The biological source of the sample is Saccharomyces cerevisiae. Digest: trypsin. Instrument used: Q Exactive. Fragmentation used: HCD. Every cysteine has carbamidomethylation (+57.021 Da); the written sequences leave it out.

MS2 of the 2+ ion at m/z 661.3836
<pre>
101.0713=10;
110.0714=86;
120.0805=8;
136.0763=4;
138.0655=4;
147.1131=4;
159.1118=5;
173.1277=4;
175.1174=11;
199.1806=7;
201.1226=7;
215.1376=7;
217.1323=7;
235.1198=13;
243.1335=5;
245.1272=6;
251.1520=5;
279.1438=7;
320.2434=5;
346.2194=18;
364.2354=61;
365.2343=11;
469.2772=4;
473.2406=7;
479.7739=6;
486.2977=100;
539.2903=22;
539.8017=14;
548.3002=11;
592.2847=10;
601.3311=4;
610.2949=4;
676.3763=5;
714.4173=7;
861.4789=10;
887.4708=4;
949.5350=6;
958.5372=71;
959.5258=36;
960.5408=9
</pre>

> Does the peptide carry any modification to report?
No modifications to list.

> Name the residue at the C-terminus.
R = arginine.

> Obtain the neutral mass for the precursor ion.
1320.753 Da. Working: subtract the proton mass 1.00728 from the m/z, then multiply by 2.

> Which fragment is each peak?
m/z 175.1174: y1 +R
m/z 486.2977: y4 +PLT
m/z 601.3311: y5 +D
m/z 714.4173: y6 +I
m/z 861.4789: y7 +F
m/z 958.5372: y8 +P
m/z 479.7739: y8^2
m/z 548.3002: y9^2 +H
m/z 364.2354: b3 +LIH
m/z 469.2772: y4-17
m/z 539.2903: y9-18^2
m/z 346.2194: b3-18
m/z 199.1806: a2
m/z 215.1376: int(LT)
m/z 217.1323: int(PF-28)
m/z 235.1198: int(HP)
m/z 245.1272: int(PF)
m/z 251.1520: int(IH)
m/z 473.2406: int(PFID)
m/z 110.0714: imm. H
m/z 120.0805: imm. F

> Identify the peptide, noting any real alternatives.
* LIHPFIDPLTR - 0.99

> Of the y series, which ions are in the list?
y1, y4, y5, y6, y7, y8 and y9.

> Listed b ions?
b3.

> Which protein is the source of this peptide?
Phosphatidylinositol transfer protein PDR16 (PDR16, P53860), residues 255 to 265.